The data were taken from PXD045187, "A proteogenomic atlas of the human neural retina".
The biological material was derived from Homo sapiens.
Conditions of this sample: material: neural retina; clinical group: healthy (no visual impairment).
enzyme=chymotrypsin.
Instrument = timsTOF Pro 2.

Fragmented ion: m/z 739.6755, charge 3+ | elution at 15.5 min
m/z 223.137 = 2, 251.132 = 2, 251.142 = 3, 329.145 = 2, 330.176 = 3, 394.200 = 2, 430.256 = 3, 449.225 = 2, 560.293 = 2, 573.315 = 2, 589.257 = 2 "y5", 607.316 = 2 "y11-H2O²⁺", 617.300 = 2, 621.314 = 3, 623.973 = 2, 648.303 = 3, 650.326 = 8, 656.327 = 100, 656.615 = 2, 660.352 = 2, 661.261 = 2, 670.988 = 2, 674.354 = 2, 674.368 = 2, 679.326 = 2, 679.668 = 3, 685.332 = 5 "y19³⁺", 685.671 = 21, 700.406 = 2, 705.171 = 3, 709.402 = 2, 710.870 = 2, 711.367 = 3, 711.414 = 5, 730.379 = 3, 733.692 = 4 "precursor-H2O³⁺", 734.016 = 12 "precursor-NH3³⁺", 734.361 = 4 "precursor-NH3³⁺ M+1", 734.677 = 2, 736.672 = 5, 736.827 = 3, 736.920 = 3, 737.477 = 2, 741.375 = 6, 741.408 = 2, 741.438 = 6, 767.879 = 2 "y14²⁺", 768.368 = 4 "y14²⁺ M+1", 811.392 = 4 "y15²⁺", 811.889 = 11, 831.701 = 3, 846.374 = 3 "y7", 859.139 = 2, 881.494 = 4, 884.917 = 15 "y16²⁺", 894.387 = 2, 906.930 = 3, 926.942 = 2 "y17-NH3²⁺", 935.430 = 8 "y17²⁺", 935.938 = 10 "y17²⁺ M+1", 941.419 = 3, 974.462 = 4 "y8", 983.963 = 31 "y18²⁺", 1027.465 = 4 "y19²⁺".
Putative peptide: YSPTFSDSTSAVKEKTATC[Carbamidomethyl]H [0.90]
Mods: carbamidomethylation on C19 | Theoretical neutral mass: 2216.0056 Da | Mass error: -0.4 ppm | Explained intensity: 31% | Neutral mass: 2216.005 Da | Order not shown by the fragments: D7-V12, E14-K15, T16-H20